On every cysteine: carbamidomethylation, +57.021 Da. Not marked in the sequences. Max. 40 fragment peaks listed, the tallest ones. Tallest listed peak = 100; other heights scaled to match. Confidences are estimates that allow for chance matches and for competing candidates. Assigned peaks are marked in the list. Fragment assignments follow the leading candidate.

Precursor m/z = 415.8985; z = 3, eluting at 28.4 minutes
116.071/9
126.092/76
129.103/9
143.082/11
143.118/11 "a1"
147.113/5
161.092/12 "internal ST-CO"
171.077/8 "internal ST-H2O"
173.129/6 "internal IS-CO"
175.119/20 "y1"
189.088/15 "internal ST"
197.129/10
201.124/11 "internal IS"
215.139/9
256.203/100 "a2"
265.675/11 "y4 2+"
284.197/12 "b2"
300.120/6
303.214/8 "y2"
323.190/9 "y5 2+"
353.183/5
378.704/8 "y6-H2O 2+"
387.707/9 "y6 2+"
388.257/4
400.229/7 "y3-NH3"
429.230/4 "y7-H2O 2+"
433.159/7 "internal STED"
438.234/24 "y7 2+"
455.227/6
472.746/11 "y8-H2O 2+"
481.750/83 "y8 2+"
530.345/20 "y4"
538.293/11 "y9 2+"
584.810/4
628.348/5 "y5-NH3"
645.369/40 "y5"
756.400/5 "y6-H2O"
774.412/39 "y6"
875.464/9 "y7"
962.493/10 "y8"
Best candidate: (+42.01)-KISTEDINKR (near certain, 98%)
Modifications: acetylation on the N-terminus; Calculated mass: 1244.6725 Da; Precursor mass error: +1.0 ppm; Intensity explained: 77%; Organism: Homo sapiens; Precursor neutral mass: 1244.674 Da; Order not fixed by the main ion series: I7-N8

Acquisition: Taxon: Homo sapiens. Protease: trypsin. Precursor fragmentation: HCD.